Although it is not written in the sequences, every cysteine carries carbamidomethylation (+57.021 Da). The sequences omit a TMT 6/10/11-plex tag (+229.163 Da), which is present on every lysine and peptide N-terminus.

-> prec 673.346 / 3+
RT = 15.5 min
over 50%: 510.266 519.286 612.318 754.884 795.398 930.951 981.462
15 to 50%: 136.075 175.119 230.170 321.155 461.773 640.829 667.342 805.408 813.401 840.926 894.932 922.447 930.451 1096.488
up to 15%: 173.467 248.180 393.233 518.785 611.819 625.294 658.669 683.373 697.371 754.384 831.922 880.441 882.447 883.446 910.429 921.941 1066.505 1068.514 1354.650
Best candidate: YGKDDADGIDTAYR 0.99
Elemental formula: C82[13C]8H138N20[15N]2O30
Calculated monoisotopic mass: 2017.0158 Da
Share of listed intensity explained: 75%
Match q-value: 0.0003
Order not fixed by the main ion series: G2-D4
Fragment ions:
| m/z | ion |
|---|---|
| 175.119 | y1 |
| 510.266 | y4 |
| 625.294 | y5 |
| 795.398 | y7 |
| 910.429 | y8 |
| 981.462 | y9 |
| 1096.488 | y10 |
| 813.401 | y13++ |
| 393.233 | b1 |
| 461.773 | b4++ |
| 519.286 | b5++ |
| 612.318 | b7++ |
| 640.829 | b8++ |
| 697.371 | b9++ |
| 754.884 | b10++ |
| 805.408 | b11++ |
| 840.926 | b12++ |
| 321.155 | y2-NH3 |
| 831.922 | b12-H2O++ |
| 667.342 | prec-H2O+++ |
| 136.075 | immonium Y |
| 230.170 | cleaved tag |

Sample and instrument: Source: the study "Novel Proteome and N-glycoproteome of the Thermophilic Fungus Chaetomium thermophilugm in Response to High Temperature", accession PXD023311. In terms of species, the sample is from Thermochaetoides thermophila. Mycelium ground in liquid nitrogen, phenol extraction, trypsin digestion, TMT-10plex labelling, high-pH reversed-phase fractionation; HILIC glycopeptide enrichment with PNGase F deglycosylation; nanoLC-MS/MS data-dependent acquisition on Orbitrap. The sample: strain: CGMCC 3.17990; material: mycelium; medium: CCM medium; time: 3 days growth; temperature: 30, 50 and 55 °C mixed in one TMT set; fraction: 6. The sample was digested using trypsin. Instrument = Q Exactive Plus; fragmentation = HCD.